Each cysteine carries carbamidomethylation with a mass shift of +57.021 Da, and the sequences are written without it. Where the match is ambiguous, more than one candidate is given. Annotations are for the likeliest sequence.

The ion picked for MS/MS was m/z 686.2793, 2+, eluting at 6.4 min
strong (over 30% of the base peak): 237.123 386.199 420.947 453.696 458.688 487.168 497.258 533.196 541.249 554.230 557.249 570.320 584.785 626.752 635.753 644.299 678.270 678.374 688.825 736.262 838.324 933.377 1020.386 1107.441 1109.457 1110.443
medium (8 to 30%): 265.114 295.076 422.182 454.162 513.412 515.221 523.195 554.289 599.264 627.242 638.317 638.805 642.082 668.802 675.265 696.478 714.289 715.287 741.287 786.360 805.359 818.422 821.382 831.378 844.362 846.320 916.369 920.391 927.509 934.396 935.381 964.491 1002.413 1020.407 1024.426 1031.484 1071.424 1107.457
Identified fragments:
y7	933.38
y8 +S	1020.41
y9 +S	1107.44
y10++ +Y	635.75
b2 +TY	265.11
y10-H2O++	626.75
y10-NH3++	627.24
Matches:
1. TYSSECHLCSK, 0.85
2. something else, 0.15
Precursor mass error: -11.2 ppm; Explained intensity: 15%; Measured neutral mass: 1370.544 Da; Peptide ends: one end was not made by the enzyme

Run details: Sample details: organism: Macaca fascicularis; material: sperm. Proteins were cut into peptides with trypsin. Instrument of acquisition: timsTOF Pro.